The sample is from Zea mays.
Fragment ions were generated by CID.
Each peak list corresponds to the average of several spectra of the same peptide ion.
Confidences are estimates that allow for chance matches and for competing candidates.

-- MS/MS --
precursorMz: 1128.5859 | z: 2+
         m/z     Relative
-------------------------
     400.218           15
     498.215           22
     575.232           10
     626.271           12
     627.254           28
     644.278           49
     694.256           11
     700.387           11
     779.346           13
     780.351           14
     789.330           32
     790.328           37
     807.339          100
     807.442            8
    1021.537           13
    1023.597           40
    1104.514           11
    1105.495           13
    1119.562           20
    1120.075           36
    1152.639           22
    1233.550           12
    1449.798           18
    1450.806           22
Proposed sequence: QSIADEYPSLEPLLDDLLPK
ID confidence: highly likely
PTMs: none | Molecular formula: C102H162N22O35 | Theoretical neutral mass: 2255.1573 Da | Matched intensity: 88% | Residues the ladder does not order: Q1-A4, D5-E6, P8-L10, P12-L14, D15-K20
Labelled peaks: 400.22: b4 | 498.22: b5-NH3 | 626.27: b6-H2O | 627.25: b6-NH3 | 644.28: b6 | 700.39: y6 | 779.35: a7 | 789.33: b7-H2O | 790.33: b7-NH3 | 807.34: b7 | 1023.60: y9 | 1104.51: b10 | 1119.56: precursor-H2O^2 | 1120.08: precursor-NH3^2 | 1152.64: y10 | 1233.55: b11 | 1449.80: y13 | 1450.81: y13+i